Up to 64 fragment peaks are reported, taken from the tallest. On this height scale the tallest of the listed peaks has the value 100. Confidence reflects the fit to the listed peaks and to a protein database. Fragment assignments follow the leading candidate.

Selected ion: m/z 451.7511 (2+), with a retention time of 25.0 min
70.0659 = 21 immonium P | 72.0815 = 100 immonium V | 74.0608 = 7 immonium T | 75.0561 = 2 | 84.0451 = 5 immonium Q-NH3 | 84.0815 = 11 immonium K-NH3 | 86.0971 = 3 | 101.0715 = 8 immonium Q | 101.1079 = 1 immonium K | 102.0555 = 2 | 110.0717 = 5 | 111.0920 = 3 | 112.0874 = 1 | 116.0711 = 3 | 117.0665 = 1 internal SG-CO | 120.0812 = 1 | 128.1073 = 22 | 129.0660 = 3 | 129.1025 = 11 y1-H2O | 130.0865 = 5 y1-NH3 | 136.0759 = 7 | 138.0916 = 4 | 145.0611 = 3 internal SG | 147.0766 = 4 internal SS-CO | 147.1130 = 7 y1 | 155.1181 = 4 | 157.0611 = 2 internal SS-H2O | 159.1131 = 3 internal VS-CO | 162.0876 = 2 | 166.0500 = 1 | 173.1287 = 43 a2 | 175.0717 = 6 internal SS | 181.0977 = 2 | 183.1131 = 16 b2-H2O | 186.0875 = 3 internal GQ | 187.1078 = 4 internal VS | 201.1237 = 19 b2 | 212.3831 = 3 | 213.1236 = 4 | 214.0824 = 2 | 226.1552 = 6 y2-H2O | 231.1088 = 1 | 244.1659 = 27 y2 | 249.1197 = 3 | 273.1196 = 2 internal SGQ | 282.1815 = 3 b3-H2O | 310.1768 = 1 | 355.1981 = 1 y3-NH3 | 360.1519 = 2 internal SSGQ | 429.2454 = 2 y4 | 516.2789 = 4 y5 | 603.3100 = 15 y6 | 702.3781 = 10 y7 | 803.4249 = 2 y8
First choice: VTVSSGQPK (confidence 0.99)
Molecular formula: C38H67N11O14
Precursor mass error: +0.8 ppm
Matched intensity: 82%
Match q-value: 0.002
Peptide ends: one end was not made by the enzyme
Order not fixed by the main ion series: G6-Q7

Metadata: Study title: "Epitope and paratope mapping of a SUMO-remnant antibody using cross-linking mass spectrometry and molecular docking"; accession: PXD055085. Organism of origin: Oryctolagus sp. 'Rabbit_OD'. Experimental condition: material: purified SUMO-remnant antibody; dose: 1 µg antibody; extract: AspN digest. Ions fragmented via HCD.